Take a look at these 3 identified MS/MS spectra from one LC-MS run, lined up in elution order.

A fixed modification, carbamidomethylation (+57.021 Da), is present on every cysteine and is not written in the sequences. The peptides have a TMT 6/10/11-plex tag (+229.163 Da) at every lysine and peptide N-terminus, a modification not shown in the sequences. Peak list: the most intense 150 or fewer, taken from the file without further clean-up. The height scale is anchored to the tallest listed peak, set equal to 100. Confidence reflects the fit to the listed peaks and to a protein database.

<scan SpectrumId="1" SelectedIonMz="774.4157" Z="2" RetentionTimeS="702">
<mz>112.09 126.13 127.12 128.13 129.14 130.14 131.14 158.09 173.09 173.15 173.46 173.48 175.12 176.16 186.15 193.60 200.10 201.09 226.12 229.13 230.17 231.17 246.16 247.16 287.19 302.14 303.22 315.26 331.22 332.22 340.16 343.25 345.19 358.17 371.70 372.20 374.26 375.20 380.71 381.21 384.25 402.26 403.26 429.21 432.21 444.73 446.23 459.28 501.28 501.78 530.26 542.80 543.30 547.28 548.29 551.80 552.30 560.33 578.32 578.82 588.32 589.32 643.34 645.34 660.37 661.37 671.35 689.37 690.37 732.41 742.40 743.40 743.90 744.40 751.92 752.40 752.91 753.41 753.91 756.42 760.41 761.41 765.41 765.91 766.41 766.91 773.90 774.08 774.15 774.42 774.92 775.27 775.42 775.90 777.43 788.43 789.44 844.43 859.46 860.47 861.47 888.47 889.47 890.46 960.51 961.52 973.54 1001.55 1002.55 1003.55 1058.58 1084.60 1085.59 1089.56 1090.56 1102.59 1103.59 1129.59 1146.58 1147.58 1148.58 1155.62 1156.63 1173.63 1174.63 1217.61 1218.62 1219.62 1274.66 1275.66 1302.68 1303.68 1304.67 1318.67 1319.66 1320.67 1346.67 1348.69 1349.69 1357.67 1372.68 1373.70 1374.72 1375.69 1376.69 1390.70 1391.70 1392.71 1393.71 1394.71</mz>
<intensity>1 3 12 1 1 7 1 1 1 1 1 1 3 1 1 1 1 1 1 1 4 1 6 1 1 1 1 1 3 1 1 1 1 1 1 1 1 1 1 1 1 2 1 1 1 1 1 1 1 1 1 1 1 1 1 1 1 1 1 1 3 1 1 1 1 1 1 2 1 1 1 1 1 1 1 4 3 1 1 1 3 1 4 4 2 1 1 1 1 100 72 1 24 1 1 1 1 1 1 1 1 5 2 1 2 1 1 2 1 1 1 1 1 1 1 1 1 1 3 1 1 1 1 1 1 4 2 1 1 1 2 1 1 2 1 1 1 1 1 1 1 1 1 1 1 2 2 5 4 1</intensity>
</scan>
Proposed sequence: TAGETAQITAEAR (prob. 0.99)
Modifications: only the fixed ones
Assignments: 175.12 y1; 246.16 y2; 375.20 y3; 446.23 y4; 547.28 y5; 660.37 y6; 788.43 y7; 859.46 y8; 960.51 y9; 1089.56 y10; 1146.58 y11; 1217.61 y12; 331.22 b1; 402.26 b2; 459.28 b3; 588.32 b4; 689.37 b5; 760.41 b6; 888.47 b7; 1001.55 b8; 1102.59 b9; 1173.63 b10; 1302.68 b11; 1373.70 b12; 158.09 y1-NH3; 229.13 y2-NH3; 358.17 y3-NH3; 429.21 y4-NH3; 530.26 y5-NH3; 643.34 y6-NH3; 384.25 b2-H2O; 671.35 b5-H2O; 742.40 b6-H2O; 1084.60 b9-H2O; 1155.62 b10-H2O; 303.22 a1; 374.26 a2; 560.33 a4; 661.37 a5; 732.41 a6; 860.47 a7; 765.41 prec-H2O++; 774.42 prec++; 173.09 internal TA; 200.10 internal AQ; 201.09 internal AE; 302.14 internal ETA; 112.09 immonium R-NH3; 230.17 whole tag; 126.13 reporter; 127.12 reporter; 128.13 reporter; 129.14 reporter; 130.14 reporter; 131.14 reporter; 231.17 whole tag 13C; 247.16 y2 13C; 332.22 b1 13C; 403.26 b2 13C; 548.29 y5 13C; 589.32 b4 13C; 690.37 b5 13C; 761.41 b6 13C; 765.91 prec-H2O++ 13C; 766.41 prec-H2O++ 13C2; 774.92 prec++ 13C; 775.42 prec++ 13C2; 789.44 y7 13C; 861.47 a7 13C; 889.47 b7 13C; 890.46 b7 13C2; 961.52 y9 13C; 1002.55 b8 13C; 1003.55 b8 13C2; 1090.56 y10 13C; 1103.59 b9 13C; 1147.58 y11 13C; 1148.58 y11 13C2; 1156.63 b10-H2O 13C; 1174.63 b10 13C; 1218.62 y12 13C; 1219.62 y12 13C2; 1303.68 b11 13C; 1304.67 b11 13C2; 1374.72 b12 13C

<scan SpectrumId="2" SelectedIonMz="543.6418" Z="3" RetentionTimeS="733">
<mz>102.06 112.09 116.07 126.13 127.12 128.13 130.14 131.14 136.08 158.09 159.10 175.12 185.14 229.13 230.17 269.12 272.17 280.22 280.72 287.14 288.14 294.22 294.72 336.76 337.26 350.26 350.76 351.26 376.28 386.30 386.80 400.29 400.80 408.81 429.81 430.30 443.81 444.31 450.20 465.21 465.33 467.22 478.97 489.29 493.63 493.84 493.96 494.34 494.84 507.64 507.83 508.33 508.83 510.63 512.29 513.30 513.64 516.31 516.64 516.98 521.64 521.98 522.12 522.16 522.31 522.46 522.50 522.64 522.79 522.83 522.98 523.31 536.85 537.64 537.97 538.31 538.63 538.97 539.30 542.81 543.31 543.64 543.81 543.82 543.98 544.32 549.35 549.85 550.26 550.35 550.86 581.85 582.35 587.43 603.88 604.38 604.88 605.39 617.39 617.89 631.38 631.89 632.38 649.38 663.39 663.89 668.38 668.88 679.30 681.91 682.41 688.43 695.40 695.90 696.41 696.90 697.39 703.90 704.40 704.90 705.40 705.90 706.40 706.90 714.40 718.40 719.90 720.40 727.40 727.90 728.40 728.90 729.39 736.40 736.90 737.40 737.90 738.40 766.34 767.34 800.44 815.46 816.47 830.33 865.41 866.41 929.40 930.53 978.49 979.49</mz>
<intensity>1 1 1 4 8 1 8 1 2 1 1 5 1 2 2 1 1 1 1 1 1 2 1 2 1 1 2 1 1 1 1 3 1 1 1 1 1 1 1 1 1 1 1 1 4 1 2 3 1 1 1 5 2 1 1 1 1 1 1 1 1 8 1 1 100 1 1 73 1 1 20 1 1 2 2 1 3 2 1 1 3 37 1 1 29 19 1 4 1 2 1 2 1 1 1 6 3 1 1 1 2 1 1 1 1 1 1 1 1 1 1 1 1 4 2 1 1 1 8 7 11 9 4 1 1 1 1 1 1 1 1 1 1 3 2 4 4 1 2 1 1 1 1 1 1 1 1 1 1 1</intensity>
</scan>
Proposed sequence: KIVSEM[+15.9949]YER (prob. 0.90)
Modifications: oxidation on M6
Assignments: 175.12 y1; 467.22 y3; 830.33 y6; 929.40 y7; 587.43 b1; 294.22 b1++; 350.76 b2++; 400.29 b3++; 443.81 b4++; 508.33 b5++; 581.85 b6++; 663.39 b7++; 727.90 b8++; 158.09 y1-NH3; 287.14 y2-NH3; 450.20 y3-NH3; 550.26 y4-CH4SO; 679.30 y5-CH4SO; 766.34 y6-CH4SO; 865.41 y7-CH4SO; 978.49 y8-CH4SO; 522.31 prec-CH4SO+++; 537.64 prec-H2O+++; 543.64 prec+++; 102.06 immonium E; 112.09 immonium R-NH3; 136.08 immonium Y; 230.17 whole tag; 126.13 reporter; 127.12 reporter; 128.13 reporter; 130.14 reporter; 131.14 reporter; 294.72 b1++ 13C; 351.26 b2++ 13C; 400.80 b3++ 13C; 444.31 b4++ 13C; 508.83 b5++ 13C; 522.64 prec-CH4SO+++ 13C; 522.98 prec-CH4SO+++ 13C2; 523.31 prec-CH4SO+++ 13C3; 537.97 prec-H2O+++ 13C; 538.31 prec-H2O+++ 13C2; 543.98 prec+++ 13C; 582.35 b6++ 13C; 663.89 b7++ 13C; 728.40 b8++ 13C; 767.34 y6-CH4SO 13C; 866.41 y7-CH4SO 13C; 979.49 y8-CH4SO 13C

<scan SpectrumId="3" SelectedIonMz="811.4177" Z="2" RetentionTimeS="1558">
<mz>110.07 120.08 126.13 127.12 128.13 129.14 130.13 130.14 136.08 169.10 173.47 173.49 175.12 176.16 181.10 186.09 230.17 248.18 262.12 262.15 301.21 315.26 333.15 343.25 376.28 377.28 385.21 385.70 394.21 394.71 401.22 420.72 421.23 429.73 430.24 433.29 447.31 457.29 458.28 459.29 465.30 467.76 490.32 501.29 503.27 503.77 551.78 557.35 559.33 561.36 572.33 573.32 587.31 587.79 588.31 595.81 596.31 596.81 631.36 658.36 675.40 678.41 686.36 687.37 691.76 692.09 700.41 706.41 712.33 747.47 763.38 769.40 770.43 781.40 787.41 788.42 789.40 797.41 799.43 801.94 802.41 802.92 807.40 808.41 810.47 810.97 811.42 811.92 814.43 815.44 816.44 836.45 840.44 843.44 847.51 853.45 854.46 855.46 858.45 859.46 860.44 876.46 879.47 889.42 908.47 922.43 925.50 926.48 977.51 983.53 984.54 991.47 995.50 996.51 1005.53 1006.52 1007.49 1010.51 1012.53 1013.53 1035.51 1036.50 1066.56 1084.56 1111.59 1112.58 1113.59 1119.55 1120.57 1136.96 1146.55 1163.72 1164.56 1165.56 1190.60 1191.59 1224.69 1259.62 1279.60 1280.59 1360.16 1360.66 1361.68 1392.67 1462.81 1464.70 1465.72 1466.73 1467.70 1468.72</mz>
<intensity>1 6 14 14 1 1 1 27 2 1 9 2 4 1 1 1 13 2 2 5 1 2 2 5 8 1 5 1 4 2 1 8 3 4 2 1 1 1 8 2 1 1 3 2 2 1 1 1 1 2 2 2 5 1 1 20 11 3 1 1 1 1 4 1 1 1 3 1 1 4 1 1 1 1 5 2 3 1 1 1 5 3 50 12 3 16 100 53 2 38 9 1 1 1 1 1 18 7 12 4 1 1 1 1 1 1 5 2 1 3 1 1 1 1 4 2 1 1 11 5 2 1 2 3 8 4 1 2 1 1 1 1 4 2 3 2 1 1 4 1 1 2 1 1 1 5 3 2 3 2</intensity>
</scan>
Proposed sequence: IDELDPATFESR (prob. 0.99)
Modifications: only the fixed ones
Assignments: 175.12 y1; 262.15 y2; 807.40 y7; 922.43 y8; 1035.51 y9; 1164.56 y10; 1279.60 y11; 343.25 b1; 458.28 b2; 700.41 b4; 815.44 b5; 983.53 b7; 1084.56 b8; 1360.66 b10; 1146.55 y10-H2O; 797.41 b5-H2O; 1066.56 b8-H2O; 315.26 a1; 559.33 a3; 802.41 prec-H2O++; 811.42 prec++; 120.08 immonium F; 230.17 whole tag; 126.13 reporter; 127.12 reporter; 128.13 reporter; 129.14 reporter; 130.13 reporter; 130.14 reporter; 459.29 b2 13C; 802.92 prec-H2O++ 13C; 808.41 y7 13C; 811.92 prec++ 13C; 816.44 b5 13C; 984.54 b7 13C; 1036.50 y9 13C; 1165.56 y10 13C; 1280.59 y11 13C

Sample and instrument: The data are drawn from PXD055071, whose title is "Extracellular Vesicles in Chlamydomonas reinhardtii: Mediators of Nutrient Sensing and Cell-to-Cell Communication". The material is from Chlamydomonas reinhardtii. Experimental condition: material: extracellular vesicles from culture medium. enzyme=trypsin. The instrument in this experiment was Orbitrap Fusion; ions were fragmented by HCD.